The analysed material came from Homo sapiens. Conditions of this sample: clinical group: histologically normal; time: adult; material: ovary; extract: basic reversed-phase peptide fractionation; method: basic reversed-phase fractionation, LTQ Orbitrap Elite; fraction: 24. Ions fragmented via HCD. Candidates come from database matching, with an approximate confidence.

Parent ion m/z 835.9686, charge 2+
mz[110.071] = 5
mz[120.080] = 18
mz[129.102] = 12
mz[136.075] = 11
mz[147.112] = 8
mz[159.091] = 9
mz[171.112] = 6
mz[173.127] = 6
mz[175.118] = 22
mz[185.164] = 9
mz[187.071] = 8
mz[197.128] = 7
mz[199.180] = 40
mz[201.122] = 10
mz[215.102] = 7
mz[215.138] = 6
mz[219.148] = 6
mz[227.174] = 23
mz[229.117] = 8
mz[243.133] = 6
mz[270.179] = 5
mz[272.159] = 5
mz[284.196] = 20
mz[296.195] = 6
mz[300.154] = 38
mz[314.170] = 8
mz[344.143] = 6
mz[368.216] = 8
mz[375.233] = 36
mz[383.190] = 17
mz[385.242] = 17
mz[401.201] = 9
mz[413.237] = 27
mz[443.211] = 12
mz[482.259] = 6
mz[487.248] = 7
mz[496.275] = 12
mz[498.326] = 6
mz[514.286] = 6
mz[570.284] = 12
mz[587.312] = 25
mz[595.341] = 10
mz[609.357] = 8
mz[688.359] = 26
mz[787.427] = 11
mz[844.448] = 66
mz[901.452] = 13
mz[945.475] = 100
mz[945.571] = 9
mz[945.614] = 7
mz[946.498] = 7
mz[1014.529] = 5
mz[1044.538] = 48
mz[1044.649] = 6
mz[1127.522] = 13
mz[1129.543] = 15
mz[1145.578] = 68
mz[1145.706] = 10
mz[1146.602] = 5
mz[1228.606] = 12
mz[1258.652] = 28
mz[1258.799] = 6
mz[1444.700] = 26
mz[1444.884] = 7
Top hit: LLGELTVTGVTPDSLR (confidence 95%)
Modifications: none; Monoisotopic mass: 1669.9251 Da; Error: -1.4 ppm; Share of listed intensity explained: 37%; Backbone bonds with an ion: 9 of 15; Observed mass: 1669.923 Da
Labelled peaks:
ion	m/z
y1	175.118
a2	199.180
b2	227.174
b3	284.196
LGE internal	300.154
y3	375.233
a4	385.242
GELT internal	401.201
b4	413.237
y5-NH3	570.284
y5	587.312
b6-H2O	609.357
y6	688.359
y7	787.427
y8	844.448